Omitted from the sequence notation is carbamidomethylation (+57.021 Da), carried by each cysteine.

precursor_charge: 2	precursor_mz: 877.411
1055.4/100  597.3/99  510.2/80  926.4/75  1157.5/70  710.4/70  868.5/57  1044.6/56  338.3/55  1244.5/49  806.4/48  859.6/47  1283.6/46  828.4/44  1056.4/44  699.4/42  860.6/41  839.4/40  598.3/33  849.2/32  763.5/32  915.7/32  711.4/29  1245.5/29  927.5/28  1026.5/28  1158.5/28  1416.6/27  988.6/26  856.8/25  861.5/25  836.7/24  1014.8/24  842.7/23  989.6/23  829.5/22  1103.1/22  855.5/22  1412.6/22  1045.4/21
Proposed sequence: DLIEDIESELSGDYR
Confidence in the match: very strong, 99%
Bond coverage: 10 of 14; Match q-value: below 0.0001
Ions assigned: 338.3 y2, 510.2 y4, 597.3 y5, 598.3 y5 isotope, 699.4 b6, 710.4 y6, 711.4 y6 isotope, 763.5 y13 2+, 828.4 b7, 829.5 b7 isotope, 839.4 y7, 868.5 precursor-H2O 2+, 926.4 y8, 927.5 y8 isotope, 1026.5 b9-H2O, 1044.6 b9, 1045.4 b9 isotope, 1055.4 y9, 1056.4 y9 isotope, 1157.5 b10, 1158.5 b10 isotope, 1244.5 b11, 1245.5 b11 isotope, 1283.6 y11, 1412.6 y12, 1416.6 b13

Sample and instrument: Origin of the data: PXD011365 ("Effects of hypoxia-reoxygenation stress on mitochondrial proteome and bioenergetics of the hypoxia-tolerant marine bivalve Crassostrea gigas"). The material is from Magallana gigas. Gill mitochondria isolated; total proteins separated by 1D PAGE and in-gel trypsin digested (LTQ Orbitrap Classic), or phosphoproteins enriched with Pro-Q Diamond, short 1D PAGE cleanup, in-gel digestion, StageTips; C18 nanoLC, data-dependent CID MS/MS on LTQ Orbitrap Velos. The sample: material: gill mitochondria; extract: phosphoprotein-enriched mitochondrial proteins. Protease used: trypsin. The fragment scans are low resolution (about ±0.5 m/z).